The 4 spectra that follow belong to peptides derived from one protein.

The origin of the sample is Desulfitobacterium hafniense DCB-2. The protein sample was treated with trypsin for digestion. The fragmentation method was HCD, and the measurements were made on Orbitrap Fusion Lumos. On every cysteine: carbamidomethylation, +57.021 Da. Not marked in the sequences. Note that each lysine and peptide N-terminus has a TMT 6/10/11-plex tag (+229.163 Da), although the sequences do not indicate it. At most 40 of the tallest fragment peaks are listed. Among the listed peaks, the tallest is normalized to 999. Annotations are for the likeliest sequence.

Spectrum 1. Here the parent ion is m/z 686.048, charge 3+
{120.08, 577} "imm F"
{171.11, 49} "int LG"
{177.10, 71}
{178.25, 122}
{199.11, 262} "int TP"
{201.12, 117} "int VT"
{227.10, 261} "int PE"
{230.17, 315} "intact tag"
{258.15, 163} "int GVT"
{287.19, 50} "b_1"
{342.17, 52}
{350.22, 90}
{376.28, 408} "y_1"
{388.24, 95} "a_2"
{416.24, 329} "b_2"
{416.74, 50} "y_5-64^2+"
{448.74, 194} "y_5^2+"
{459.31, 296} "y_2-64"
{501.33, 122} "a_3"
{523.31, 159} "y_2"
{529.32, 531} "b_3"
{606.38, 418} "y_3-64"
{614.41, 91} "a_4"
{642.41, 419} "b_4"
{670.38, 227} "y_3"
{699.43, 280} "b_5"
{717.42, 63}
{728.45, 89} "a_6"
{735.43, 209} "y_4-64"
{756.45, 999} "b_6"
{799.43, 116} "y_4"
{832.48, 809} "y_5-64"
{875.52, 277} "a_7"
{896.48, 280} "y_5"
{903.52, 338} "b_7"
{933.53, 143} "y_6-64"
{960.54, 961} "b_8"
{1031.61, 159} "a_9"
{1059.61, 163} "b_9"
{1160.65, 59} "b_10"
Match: GELLGGFGVTPEFM[Oxidation]K
Match probability: 99%
Close rivals: -

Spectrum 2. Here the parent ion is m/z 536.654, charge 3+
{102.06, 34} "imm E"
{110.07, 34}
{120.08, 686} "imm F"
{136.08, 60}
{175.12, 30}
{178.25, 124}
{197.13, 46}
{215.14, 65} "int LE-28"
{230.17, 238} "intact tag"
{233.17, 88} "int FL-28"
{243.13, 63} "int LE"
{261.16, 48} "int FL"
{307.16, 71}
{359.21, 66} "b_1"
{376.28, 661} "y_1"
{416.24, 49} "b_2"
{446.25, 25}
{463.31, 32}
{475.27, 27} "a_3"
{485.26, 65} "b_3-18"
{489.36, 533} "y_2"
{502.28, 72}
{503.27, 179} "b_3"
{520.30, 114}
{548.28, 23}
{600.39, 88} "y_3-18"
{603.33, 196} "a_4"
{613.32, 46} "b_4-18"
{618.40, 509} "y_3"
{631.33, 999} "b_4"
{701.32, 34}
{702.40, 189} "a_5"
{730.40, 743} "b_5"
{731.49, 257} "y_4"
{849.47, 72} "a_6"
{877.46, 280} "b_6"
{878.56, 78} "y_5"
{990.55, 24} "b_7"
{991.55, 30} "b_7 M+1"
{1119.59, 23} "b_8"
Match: EGSQVFLELK
Match probability: 99%
Close rivals: -

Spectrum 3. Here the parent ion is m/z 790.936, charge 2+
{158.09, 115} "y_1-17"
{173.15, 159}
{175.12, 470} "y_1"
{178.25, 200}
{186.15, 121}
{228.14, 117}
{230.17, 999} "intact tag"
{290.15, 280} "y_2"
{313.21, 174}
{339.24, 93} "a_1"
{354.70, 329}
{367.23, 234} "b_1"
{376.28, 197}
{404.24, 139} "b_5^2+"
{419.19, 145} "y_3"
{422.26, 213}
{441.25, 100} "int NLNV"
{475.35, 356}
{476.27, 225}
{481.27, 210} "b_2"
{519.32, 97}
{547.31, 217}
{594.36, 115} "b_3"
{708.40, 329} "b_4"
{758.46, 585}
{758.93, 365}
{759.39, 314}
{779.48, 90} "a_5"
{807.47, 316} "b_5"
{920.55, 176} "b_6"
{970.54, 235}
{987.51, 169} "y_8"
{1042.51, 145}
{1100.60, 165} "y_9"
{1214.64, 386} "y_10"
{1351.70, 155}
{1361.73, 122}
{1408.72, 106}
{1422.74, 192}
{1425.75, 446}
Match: HNLNVILEEDR
Match probability: 99%
Close rivals: -

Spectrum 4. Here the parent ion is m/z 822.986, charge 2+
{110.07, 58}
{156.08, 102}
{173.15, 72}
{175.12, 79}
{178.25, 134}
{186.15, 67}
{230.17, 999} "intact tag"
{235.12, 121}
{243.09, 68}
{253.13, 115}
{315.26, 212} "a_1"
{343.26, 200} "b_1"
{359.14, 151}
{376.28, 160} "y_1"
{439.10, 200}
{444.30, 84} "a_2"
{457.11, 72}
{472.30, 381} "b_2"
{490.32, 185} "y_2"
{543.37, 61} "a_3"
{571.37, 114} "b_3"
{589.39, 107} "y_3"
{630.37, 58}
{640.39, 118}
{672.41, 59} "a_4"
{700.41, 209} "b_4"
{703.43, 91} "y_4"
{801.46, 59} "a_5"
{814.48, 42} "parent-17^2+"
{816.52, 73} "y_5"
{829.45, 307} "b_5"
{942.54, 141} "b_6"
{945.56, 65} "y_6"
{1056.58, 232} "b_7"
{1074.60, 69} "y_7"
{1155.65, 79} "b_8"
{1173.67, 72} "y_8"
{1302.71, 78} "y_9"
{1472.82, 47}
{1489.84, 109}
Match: IEVEELNVNK
Match probability: 99%
Close rivals: -

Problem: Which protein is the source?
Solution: Arylsulfotransferase (Dhaf_0171, B8FZF6).

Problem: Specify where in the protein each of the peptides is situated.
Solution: IEVEELNVNK (114-123), GELLGGFGVTPEFMK (506-520), HNLNVILEEDR (534-544), EGSQVFLELK (553-562).

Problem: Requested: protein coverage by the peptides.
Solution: 46/626 residues (7%).